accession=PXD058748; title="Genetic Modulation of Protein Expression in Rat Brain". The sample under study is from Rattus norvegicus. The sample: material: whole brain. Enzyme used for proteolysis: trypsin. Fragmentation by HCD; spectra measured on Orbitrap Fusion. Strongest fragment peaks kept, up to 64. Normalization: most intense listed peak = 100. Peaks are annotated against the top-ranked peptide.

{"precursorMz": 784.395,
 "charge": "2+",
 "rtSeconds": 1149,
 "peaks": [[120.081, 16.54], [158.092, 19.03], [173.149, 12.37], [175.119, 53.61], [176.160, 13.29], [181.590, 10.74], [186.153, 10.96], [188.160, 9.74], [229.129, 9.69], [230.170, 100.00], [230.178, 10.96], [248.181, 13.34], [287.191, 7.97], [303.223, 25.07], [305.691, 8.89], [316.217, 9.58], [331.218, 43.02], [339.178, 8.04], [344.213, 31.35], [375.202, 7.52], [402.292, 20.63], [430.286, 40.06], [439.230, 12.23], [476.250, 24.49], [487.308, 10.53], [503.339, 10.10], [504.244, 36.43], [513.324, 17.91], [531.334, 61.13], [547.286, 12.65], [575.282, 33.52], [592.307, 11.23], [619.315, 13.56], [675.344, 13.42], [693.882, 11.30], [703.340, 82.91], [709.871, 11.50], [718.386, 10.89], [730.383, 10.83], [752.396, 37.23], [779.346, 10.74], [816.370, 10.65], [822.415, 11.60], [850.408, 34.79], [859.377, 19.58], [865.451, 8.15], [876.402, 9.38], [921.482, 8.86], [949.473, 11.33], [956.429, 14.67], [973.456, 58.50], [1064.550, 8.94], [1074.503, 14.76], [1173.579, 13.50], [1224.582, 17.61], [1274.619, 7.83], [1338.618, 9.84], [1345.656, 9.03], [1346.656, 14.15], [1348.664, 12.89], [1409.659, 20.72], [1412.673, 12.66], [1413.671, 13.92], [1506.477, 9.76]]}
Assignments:
ion	m/z
y1 +R	175.12
y6	619.32
y7 +V	718.39
y8 +F	865.45
y10 +AQ	1064.55
y11 +C(+57.02)	1224.58
b1 +(+229.16)-N	344.21
b2 +C(+57.02)	504.24
b3 +A	575.28
b4 +Q	703.34
b5 +F	850.41
b6 +V	949.47
y1-NH3	158.09
y2-NH3	229.13
a1	316.22
a2	476.25
a3	547.29
a4	675.34
a5	822.42
a6	921.48
internal QFV	375.20
imm F	120.08
tag ion	230.17
Best candidate: (+229.16)-NC(+57.02)AQFVTGSQAR
Confidence: 99%
PTMs: a TMT 6/10/11-plex tag on the N-terminus and carbamidomethylation on C2
Elemental formula: C62[13C]4H107N20[15N]O21S
Matched intensity: 45%
Bonds covered: 7 of 11
Precursor neutral mass: 1566.775 Da